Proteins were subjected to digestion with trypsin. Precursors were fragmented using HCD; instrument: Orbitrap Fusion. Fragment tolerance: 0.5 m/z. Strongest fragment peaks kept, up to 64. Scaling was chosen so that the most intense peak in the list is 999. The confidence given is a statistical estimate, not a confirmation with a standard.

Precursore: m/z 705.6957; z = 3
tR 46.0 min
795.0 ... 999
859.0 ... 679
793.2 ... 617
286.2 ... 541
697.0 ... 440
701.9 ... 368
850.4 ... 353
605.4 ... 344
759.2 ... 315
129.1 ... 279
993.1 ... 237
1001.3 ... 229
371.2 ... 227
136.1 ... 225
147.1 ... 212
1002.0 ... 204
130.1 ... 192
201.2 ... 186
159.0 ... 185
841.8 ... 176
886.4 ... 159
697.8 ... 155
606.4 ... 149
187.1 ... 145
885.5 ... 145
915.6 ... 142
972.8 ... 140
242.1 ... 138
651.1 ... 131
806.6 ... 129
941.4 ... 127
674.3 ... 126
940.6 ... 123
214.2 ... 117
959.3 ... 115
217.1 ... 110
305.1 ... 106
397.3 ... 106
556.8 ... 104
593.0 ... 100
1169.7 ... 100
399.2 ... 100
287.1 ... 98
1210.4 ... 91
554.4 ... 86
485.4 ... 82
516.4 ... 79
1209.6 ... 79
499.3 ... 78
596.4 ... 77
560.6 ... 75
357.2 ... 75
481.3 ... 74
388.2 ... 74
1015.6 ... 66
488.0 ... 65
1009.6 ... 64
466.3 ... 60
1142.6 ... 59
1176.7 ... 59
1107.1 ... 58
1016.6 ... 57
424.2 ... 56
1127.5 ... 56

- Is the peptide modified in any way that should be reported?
  Nope.

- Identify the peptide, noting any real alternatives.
  LGDLQADSDESQRALQQLK
Probability correct: 0.99

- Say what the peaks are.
  795.0 y14 2+
859.0 y15 2+
286.2 b3
701.9 y12 2+
759.2 y13 2+
129.1 y1-H2O
1001.3 y18 2+
371.2 y3-NH3 or a4
147.1 y1
915.6 y16 2+ or b9
242.1 y2-H2O
399.2 b4
516.4 y4
388.2 y3